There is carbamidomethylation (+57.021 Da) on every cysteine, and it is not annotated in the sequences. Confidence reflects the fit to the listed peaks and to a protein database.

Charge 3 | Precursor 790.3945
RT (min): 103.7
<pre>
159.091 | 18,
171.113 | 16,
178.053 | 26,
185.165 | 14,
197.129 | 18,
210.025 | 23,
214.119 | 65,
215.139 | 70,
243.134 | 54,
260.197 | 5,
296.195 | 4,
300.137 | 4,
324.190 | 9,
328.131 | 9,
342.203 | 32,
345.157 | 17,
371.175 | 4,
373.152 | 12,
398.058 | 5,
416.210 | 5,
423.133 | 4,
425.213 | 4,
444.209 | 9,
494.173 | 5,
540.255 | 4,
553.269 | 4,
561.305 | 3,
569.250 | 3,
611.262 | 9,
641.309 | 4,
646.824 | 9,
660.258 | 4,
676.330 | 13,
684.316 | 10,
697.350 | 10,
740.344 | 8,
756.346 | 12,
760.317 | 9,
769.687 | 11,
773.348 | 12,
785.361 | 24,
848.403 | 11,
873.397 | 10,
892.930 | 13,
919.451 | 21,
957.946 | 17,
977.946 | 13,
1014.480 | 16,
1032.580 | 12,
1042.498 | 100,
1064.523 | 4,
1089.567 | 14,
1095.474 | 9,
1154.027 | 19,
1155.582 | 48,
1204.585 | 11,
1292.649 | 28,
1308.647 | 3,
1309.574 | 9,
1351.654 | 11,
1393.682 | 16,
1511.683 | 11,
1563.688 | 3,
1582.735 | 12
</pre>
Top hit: ELVIMTTGMTHLGSITMQYSR (0.99)
Mods: none
Calculated mass: 2368.1589 Da
Intensity explained: 47%
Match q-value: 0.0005
From protein: Carboxypeptidase N subunit 2 (zgc:153913, A0A1S3QZ02)
Location: 58-78
Species: Salmo salar
Marked peaks: 1042.498 (y9); 215.139 (a2); 243.134 (b2); 1155.582 (y10); 342.203 (b3); 1292.649 (y11); 785.361 (y6); 957.946 (y17++); 1014.480 (y18++); 1393.682 (y12); 171.113 (internal-LG); 684.316 (y5); 697.350 (y12++); 324.190 (b3-H2O); 646.824 (y11++); 553.269 (y4); 425.213 (y3)
Another precursor seems to contribute: VNMAGSDLACFDAVKDDDWLK, 3+, precursor 790.70. Ions: 214.119 (b2); 260.197 (y2); 345.157 (b3); 561.305 (y4); 676.330 (y5); 919.451 (y7); 1204.585 (y10); 1351.654 (y11); 1511.683 (y12)

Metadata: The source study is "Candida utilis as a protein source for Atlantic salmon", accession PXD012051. The biological source of the sample is Salmo salar. Conditions of this sample: material: blood plasma. Enzymatic digestion was performed using trypsin. For these measurements the instrument was Q Exactive.